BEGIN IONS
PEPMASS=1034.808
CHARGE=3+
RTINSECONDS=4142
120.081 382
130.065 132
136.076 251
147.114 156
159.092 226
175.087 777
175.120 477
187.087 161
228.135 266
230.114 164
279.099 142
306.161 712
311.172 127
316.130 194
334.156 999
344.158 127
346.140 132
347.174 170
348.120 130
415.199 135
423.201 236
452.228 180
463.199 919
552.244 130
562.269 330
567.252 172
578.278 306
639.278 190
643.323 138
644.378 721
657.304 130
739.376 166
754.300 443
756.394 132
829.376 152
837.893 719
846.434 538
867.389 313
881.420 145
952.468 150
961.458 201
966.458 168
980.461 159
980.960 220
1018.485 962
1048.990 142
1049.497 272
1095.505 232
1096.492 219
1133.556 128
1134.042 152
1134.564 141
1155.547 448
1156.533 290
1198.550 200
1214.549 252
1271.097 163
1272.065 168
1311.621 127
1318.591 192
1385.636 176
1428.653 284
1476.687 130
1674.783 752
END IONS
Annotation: 120.081: F immonium, 136.076: Y immonium, 159.092: W immonium, 175.120: y1, 306.161: a2, 316.130: WE internal, 334.156: b2, 415.199: WEV internal, 423.201: HGID internal, 463.199: b3, 562.269: b4, 578.278: y10^2, 644.378: y5, 657.304: PTGTYH internal, 829.376: y15-NH3^2, 837.893: y15^2, 846.434: y7, 961.458: y8, 980.461: y18^2, 980.960: y18^2+i, 1018.485: y9, 1048.990: y19^2, 1049.497: y19^2+i, 1155.547: y10, 1214.549: y22^2, 1271.097: y23^2, 1311.621: y24-H2O^2, 1318.591: y11, 1428.653: b12, 1476.687: y13, 1674.783: y15
ID: FWEVISDEHGIDPTGTYHGDSDLQLDR (99%)
Elemental formula: C136H196N36O48 | Calculated monoisotopic mass: 3101.4003 Da | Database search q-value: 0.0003 | Order not shown by the fragments: F1-W2, S6-E8, G10-D12, P13-T14, G15-T16, S21-D22, L23-D26

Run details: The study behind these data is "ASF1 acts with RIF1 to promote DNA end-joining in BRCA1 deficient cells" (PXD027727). Taxonomy: Homo sapiens. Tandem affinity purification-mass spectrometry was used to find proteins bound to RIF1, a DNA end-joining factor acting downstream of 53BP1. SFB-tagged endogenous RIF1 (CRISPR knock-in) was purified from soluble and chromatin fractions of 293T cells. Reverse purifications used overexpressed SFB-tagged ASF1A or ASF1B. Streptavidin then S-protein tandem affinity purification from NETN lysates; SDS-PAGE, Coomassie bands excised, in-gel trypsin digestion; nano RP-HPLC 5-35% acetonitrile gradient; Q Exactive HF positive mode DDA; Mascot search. Conditions of this sample: strain: HEK293T; material: cells; genotype: SFB tag knock-in at endogenous RIF1 N-terminus; treatment: bait: SFB-RIF1; extract: chromatin fraction, tandem affinity purification. Digestion of the proteins employed trypsin. Instrument and fragmentation method: Q Exactive HF, HCD.